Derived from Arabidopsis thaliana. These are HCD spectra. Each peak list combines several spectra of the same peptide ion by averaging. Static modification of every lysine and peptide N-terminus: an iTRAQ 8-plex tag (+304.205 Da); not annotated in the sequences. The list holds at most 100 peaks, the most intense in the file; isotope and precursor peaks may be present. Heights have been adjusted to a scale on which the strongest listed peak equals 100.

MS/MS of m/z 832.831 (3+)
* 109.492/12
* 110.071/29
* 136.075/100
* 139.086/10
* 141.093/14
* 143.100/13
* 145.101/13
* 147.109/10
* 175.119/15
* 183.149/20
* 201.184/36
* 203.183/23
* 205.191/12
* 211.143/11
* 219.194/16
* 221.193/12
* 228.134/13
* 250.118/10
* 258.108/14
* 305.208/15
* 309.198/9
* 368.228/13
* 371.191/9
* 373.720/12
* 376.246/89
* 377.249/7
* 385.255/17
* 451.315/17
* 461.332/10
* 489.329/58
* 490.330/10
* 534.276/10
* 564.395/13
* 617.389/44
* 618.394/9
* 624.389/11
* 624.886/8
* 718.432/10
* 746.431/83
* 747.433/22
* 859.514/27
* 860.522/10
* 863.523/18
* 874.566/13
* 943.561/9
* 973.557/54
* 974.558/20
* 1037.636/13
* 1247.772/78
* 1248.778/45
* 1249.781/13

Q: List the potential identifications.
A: AIQELNYIPLYGKPIR
Confidence: 0.99
Other contenders: n/a

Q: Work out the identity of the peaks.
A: 175.119 = y1+ | 385.255 = y3+ | 874.566 = y5+ | 1037.636 = y6+ | 1247.772 = y8+ | 624.389 = y8++ | 376.246 = b1+ | 489.329 = b2+ | 617.389 = b3+ | 746.431 = b4+ | 859.514 = b5+ | 973.557 = b6+ | 368.228 = y3-NH3+ | 461.332 = a2+ | 718.432 = a4+ | 183.149 = IP-CO internal | 211.143 = IP internal | 228.134 = LN internal | 258.108 = QE internal | 371.191 = IQE internal | 490.330 = GK internal | 863.523 = PLYGK internal | 136.075 = imm(Y) | 305.208 = tag ion | 377.249 = b1+ 13C | 618.394 = b3+ 13C | 624.886 = y8++ 13C | 747.433 = b4+ 13C | 860.522 = b5+ 13C | 974.558 = b6+ 13C | 1248.778 = y8+ 13C | 1249.781 = y8+ 13C2

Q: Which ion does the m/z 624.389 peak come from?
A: Peak m/z 624.389 -> y8++: the last 8 residues (PLYGKPIR), charge 2+.